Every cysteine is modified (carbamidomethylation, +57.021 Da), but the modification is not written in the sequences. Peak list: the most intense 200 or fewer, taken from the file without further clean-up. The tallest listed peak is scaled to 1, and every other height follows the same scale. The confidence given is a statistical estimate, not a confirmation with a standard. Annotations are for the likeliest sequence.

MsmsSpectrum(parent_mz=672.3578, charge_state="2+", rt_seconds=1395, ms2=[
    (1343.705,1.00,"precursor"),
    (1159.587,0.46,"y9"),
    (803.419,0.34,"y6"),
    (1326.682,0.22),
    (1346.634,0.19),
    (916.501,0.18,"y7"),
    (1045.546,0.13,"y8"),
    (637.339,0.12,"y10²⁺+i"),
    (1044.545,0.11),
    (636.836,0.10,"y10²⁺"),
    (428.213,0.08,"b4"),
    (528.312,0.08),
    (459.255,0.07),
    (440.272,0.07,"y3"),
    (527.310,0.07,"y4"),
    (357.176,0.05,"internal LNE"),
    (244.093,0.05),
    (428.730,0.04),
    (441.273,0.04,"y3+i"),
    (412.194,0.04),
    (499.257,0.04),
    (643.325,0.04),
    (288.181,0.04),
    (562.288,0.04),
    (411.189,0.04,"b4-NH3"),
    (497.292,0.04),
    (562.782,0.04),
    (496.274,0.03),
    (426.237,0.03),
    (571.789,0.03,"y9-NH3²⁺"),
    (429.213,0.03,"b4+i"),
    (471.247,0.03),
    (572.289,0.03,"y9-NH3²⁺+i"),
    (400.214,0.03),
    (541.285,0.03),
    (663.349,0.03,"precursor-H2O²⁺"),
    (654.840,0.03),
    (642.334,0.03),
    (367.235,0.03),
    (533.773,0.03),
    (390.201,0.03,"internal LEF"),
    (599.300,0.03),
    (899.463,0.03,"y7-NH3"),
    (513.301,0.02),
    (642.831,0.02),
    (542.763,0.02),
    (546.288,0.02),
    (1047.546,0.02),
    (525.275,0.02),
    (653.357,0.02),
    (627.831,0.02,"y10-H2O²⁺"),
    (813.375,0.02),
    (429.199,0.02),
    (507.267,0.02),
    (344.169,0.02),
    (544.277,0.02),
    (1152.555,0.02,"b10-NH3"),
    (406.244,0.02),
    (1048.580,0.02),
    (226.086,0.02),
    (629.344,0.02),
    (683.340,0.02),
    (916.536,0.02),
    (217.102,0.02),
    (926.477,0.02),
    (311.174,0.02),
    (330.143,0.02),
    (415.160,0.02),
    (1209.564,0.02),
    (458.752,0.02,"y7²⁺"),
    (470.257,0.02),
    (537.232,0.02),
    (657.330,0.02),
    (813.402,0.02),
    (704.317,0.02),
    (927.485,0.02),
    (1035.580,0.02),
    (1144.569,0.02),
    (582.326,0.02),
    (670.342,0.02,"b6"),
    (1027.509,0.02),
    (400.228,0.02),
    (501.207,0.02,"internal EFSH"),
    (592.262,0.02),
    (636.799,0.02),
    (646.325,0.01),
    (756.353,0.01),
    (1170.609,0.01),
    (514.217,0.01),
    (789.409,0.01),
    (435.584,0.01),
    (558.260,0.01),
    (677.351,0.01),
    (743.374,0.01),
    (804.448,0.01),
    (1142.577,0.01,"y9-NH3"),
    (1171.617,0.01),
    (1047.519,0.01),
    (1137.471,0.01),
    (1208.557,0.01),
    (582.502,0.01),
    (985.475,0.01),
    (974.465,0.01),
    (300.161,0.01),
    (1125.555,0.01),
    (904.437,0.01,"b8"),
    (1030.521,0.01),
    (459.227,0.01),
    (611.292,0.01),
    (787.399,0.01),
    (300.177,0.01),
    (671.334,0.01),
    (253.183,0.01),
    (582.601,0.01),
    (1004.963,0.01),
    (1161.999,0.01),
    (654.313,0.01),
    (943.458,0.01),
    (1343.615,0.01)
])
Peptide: ALNELEFSHKR - almost certain, 99%
Modifications: none
Formula: C59H94N18O18
Calculated monoisotopic mass: 1342.6993 Da
Error: +1.3 ppm
From protein: Large ribosomal subunit protein uL22 (rplV, Q9A8U8)
Location: 44-54
Organism: Caulobacter vibrioides

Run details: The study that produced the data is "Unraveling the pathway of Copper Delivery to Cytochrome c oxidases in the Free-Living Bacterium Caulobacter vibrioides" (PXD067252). Taxon: Caulobacter vibrioides NA1000. Recorded for this sample: strain: NA1000; material: whole cells. Protease used: trypsin. The measurements were made on timsTOF Pro.